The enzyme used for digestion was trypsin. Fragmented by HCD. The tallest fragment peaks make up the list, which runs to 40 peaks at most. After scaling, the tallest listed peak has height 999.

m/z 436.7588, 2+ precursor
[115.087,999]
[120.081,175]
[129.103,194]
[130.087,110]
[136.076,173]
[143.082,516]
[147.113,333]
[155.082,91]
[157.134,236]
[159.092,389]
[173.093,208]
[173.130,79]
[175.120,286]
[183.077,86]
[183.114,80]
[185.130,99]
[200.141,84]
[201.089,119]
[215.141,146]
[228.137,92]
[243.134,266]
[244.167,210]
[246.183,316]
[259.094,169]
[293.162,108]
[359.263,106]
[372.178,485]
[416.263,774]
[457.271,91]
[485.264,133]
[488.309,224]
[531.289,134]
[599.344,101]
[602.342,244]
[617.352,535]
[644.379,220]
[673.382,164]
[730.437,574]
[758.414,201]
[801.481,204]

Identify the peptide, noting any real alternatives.
1) AALEEIVK, almost certain

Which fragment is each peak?
115.087 is a2 | 129.103 is y1-18 | 130.087 is y1-17 | 143.082 is b2 | 147.113 is y1 | 157.134 is int AL-28 | 185.130 is int AL | 215.141 is int LE-28 | 243.134 is int LE | 246.183 is y2 | 259.094 is int EE | 359.263 is y3 | 372.178 is int LEE | 485.264 is int LEEI | 488.309 is y4 | 599.344 is y5-18 | 617.352 is y5 | 730.437 is y6 | 801.481 is y7

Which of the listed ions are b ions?
b2.